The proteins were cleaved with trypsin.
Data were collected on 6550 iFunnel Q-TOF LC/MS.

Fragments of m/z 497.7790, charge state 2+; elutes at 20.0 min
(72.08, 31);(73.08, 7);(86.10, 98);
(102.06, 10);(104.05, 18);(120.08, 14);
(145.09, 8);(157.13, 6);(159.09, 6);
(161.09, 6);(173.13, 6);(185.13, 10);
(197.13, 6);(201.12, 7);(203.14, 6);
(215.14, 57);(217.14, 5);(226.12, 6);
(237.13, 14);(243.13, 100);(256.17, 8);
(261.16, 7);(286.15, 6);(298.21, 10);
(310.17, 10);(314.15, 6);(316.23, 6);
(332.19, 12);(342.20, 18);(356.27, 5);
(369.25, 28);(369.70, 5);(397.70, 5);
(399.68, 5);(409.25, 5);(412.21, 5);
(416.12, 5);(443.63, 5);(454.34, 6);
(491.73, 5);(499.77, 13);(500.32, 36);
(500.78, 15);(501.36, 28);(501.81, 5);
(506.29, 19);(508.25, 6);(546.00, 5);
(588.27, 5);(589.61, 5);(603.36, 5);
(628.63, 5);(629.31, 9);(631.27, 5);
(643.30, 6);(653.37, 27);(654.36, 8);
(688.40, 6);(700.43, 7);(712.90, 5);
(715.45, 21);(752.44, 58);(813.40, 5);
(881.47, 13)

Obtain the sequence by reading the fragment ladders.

The neutral mass calculated from the precursor m/z 497.7790 and charge 2+ is 993.543 Da.

In the y series, reading runs from the C-terminus and begins at water plus a proton (19.018):
y2 310.17: +291.15 = possibly K + Y (order not shown)
y3 409.25: +99.08 = V
y4 506.29: +97.04 = P
y5 653.37: +147.08 = F
y6 752.44: +99.07 = V
y7 881.47: +129.03 = E
Spacing between the final y ion and MH+: 113.08 = L/I

b series (read from the N-terminus; start 1.007, a proton):
b2 243.13: +242.12 = possibly E + L/I, or K + N (order not shown)
b3 342.20: +99.07 = V

Combined: LEVFPV[gap 291.15]. These steps give only the mass of each gap. L is written for L/I.

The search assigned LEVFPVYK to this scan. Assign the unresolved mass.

Gap 291.15 -> YK (291.158)
Peptide mass: 993.554 Da (calculated).

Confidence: very strong, 99%
Annotated peaks: 72.08 [V immonium] | 86.10 [L/I immonium] | 120.08 [F immonium] | 197.13 [int PV] | 215.14 [a2+] | 243.13 [b2+] | 310.17 [y2+] | 342.20 [b3+] | 409.25 [y3+] | 506.29 [y4+] | 653.37 [y5+] | 752.44 [y6+] | 881.47 [y7+]